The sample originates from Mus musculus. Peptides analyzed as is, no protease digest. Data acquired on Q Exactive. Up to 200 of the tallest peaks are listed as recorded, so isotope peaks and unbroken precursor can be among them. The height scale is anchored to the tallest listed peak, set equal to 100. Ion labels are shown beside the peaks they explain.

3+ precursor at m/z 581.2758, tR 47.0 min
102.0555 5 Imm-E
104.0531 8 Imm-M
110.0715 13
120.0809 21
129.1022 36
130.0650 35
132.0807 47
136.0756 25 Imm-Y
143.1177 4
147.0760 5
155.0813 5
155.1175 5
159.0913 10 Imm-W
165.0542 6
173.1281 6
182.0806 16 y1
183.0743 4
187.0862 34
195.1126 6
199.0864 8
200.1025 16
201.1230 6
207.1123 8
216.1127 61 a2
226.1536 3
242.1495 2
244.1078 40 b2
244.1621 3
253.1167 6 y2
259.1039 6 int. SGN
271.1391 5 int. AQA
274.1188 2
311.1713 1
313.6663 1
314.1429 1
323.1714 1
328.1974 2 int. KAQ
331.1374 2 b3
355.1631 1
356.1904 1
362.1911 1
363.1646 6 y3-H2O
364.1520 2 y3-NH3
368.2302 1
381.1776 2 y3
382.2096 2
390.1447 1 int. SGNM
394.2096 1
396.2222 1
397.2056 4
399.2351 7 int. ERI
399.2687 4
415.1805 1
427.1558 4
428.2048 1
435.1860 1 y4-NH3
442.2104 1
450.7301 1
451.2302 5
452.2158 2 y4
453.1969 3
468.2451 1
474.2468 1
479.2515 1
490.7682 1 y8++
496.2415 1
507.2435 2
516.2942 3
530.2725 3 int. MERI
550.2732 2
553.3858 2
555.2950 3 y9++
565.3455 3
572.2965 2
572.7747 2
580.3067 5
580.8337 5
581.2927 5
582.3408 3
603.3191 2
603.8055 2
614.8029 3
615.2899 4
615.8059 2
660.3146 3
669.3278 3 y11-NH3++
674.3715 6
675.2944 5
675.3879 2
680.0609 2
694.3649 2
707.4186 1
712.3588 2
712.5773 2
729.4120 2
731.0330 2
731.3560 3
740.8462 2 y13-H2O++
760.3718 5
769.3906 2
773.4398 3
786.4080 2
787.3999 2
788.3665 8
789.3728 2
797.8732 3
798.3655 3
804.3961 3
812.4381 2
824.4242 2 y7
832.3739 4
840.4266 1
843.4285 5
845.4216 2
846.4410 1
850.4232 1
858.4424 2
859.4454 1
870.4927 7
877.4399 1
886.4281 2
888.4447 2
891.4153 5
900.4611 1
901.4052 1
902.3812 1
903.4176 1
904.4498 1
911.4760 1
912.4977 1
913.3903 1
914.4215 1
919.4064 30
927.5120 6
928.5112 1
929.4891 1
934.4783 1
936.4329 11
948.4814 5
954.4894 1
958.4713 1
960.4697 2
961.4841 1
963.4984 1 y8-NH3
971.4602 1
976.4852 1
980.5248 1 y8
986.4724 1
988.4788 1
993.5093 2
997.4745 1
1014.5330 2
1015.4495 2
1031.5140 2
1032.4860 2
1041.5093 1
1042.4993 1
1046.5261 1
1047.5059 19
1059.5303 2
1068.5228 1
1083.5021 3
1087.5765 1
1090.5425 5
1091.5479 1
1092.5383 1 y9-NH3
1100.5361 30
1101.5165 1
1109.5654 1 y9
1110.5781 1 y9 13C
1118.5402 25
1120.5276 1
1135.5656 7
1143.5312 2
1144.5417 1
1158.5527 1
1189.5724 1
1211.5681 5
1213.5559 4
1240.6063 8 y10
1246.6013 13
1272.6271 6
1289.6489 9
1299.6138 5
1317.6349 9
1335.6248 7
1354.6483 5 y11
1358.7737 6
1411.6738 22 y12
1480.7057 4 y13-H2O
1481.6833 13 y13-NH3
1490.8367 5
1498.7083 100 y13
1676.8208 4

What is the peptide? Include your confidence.
GWSGNMERIMKAQAY (confident, 99%)

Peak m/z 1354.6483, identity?
mz=1354.6483; ion=y11; description=the last 11 residues (NMERIMKAQAY), charge 1+